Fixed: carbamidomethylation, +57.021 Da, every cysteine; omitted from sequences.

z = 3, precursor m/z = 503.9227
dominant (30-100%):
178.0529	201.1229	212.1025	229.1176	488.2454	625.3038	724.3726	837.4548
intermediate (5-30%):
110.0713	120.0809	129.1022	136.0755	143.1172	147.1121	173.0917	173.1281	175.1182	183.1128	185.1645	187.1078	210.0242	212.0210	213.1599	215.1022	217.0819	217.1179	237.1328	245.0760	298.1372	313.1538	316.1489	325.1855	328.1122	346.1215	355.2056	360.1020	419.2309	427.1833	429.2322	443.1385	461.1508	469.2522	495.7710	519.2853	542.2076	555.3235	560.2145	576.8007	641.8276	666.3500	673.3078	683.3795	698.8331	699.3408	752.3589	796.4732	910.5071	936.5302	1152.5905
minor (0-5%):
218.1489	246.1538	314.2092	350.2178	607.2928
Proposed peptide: IDEDTVIVHPSER
How sure: 99%
PTMs: none | Elemental formula: C64H104N18O24 | Monoisotopic mass: 1508.7471 Da | Precursor mass error: -0.5 ppm | Explained intensity: 59% | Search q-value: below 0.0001 | From protein: DNA 3'-5' helicase (RAM_43870, A0A9R0P6W7) | Residues: 133-145 | Taxon: Amycolatopsis mediterranei | Observed mass: 1508.746 Da | Order not shown by the fragments: P10-E12
Peaks accounted for:
488.2454 → y4
837.4548 → y7
724.3726 → y6
625.3038 → y5
201.1229 → a2
229.1176 → b2
110.0713 → Imm-H
245.0760 → internal DE
175.1182 → y1
936.5302 → y8
461.1508 → internal DEDT
217.0819 → internal DT
419.2309 → y7++
328.1122 → internal EDT-H2O
213.1599 → internal VI
298.1372 → internal DTV-H2O
360.1020 → internal DED
699.3408 → y12++ 13C
185.1645 → internal VI-CO
316.1489 → internal DTV
313.1538 → y5++
346.1215 → internal EDT
1152.5905 → y10
576.8007 → y10++
698.8331 → y12++
673.3078 → b6
429.2322 → internal DTVI
237.1328 → internal VH
519.2853 → y9++
350.2178 → internal IVH
607.2928 → y5-H2O

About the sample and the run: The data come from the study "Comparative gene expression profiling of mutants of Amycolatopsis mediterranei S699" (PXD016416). The sample under study is from Amycolatopsis mediterranei S699. The sample: material: cells. Enzymatic digestion was performed using trypsin. Data were collected on Q Exactive.